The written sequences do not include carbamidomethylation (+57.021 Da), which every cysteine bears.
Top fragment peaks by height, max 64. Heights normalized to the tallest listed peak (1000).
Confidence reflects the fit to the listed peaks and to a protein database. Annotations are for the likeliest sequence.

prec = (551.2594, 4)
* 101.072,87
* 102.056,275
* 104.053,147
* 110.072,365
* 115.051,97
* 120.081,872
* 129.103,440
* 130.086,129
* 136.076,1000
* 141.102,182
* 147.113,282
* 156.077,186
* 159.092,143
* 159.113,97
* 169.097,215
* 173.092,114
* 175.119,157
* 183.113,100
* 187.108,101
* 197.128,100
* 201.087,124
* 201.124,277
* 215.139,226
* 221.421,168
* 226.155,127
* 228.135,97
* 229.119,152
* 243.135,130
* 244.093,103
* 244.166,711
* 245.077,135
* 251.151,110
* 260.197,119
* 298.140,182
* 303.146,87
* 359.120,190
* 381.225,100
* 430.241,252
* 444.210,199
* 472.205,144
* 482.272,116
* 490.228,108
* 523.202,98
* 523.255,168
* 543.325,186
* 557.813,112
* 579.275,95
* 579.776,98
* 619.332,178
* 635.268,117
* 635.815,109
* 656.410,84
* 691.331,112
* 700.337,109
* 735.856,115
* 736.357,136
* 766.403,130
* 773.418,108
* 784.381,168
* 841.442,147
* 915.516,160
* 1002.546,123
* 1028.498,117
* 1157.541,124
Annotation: 147.11 -> y1, 244.17 -> y2, 381.23 -> y3, 482.27 -> y4, 619.33 -> y5, 766.40 -> y6, 1028.50 -> y8, 1157.54 -> y9, 579.28 -> y9++, 635.82 -> y10++, 700.34 -> y11++, 735.86 -> y12++, 784.38 -> y13++, 523.26 -> y13+++, 115.05 -> b2, 244.09 -> b3, 359.12 -> b4, 472.21 -> b5, 635.27 -> b6, 129.10 -> y1-H2O, 130.09 -> y1-NH3, 226.16 -> y2-H2O, 691.33 -> y11-H2O++, 444.21 -> a5, 141.10 -> int PA-CO, 169.10 -> int PA, 173.09 -> int AE-CO, 201.09 -> int AE, 201.12 -> int N(+0.98)I-CO, 215.14 -> int EL-CO, 229.12 -> int N(+0.98)I, 243.14 -> int EL, 245.08 -> int EN(+0.98), 298.14 -> int PAE, 102.06 -> imm E, 110.07 -> imm H, 120.08 -> imm F, 136.08 -> imm Y, 579.78 -> y9++ iso1, 736.36 -> y12++ iso1
Suggested sequence: GGEN(+0.98)IYPAELEDFFHTHPK
Confidence: very high
Alternatives: -
Modifications: deamidation on N4
Elemental formula: C101H140N24O32
Precursor mass error: +0.9 ppm
Explained intensity: 74%
Protein: Medium-chain acyl-CoA ligase ACSF2, mitochondrial (ACSF2, Q96CM8)
Order not fixed by the main ion series: D12-F13

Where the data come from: Species sampled: Homo sapiens. Conditions of this sample: material: kidney tissue; method: LC-MS/MS, Q Exactive HF. Peptides were produced with trypsin as the protease. Note that fragmentation was by HCD.